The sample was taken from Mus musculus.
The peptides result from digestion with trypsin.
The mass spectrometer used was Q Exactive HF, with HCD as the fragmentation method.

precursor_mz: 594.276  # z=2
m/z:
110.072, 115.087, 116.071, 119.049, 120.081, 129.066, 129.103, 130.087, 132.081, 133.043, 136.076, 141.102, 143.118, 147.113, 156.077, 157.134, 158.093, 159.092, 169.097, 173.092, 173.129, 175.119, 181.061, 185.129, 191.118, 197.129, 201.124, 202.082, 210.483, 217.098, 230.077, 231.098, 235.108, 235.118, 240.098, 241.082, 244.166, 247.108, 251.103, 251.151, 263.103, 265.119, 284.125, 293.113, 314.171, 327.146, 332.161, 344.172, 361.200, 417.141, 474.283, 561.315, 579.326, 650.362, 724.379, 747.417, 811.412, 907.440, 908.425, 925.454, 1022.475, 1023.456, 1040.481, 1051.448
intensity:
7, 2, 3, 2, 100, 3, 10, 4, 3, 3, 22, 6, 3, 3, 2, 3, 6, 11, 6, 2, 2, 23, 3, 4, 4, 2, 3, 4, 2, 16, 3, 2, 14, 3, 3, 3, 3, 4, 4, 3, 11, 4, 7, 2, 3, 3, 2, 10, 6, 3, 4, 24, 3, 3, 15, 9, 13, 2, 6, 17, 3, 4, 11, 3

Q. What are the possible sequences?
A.
#1 FDNSYSLWR (fairly confident)

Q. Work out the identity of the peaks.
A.
  120.081 immonium F
  561.315 y4
  175.119 y1
  136.076 immonium Y
  925.454 y7
  724.379 y5
  235.108 a2
  811.412 y6
  263.103 b2
  159.092 immonium W
  1040.481 y8
  344.172 y2-NH3
  361.200 y2
  158.093 y1-NH3
  908.425 y7-NH3
  1023.456 y8-NH3
  251.103 internal SY
  202.082 internal NS
  474.283 y3
  201.124 internal SL
  230.077 internal DN
  1022.475 y8-H2O
  173.129 internal SL-CO
  907.440 y7-H2O
Looks chimeric with: LAEMPADSGYPAYLGAR (3+, m/z 594.62): b2 185.129, b3 314.171, y5 579.326, y6 650.362, y7 747.417